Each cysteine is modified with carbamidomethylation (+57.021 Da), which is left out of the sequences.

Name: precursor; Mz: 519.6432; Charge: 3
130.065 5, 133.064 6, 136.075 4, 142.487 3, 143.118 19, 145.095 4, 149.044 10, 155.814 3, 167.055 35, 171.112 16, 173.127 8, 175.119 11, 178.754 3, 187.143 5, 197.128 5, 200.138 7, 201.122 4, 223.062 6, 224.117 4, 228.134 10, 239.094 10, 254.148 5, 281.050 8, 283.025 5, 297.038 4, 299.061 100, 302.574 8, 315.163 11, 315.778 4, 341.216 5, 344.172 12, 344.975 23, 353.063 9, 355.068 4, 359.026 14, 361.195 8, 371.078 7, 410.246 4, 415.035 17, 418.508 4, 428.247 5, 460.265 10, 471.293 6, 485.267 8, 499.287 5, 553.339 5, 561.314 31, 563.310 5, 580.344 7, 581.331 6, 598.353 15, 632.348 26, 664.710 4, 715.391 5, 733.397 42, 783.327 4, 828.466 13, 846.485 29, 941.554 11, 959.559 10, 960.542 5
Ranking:
  VASLNILLTATVWR, 0.99
Modifications: none
Chemical formula: C72H121N19O19
Theoretical neutral mass: 1555.9086 Da
Share of listed intensity explained: 48%
Cleavages seen: 10 of 13
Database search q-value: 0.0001
From protein: Xylulose 5-phosphate/Fructose 6-phosphate phosphoketolase N-terminal domain-containing protein (ASPBRDRAFT_137379, A0A1L9U589)
Species: Aspergillus brasiliensis
Neutral mass: 1555.908 Da
Stretches of unproven order: V1-A2, S3-N5
Fragment matches: y1 +R (175.12); y2 +W (361.20); y3 +V (460.27); y4 +T (561.31); y5 +A (632.35); y6 +T (733.40); y7 +L (846.49); y8 +L (959.56); b2 +VA (171.11); b5 +SLN (485.27); b6 +I (598.35); y2-NH3 (344.17); y6-H2O (715.39); y7-H2O (828.47); y8-H2O (941.55); b6-H2O (580.34); b6-NH3 (581.33); a2 (143.12); int. SL-CO (173.13); int. LN-CO (200.14); int. SL (201.12); int. LN (228.13); int. SLN (315.16); int. LNI (341.22); int. SLNI (428.25)

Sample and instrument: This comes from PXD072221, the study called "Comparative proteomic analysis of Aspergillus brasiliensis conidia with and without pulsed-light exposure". Source organism: Aspergillus brasiliensis CBS 101740. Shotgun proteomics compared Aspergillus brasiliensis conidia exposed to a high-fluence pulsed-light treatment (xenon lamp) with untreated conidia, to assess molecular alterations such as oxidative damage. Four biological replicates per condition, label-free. The sample: strain: CBS 101740; material: conidia; treatment: untreated control; dose: 0 J/cm2. Proteolysis: trypsin. Measured on Q Exactive HF.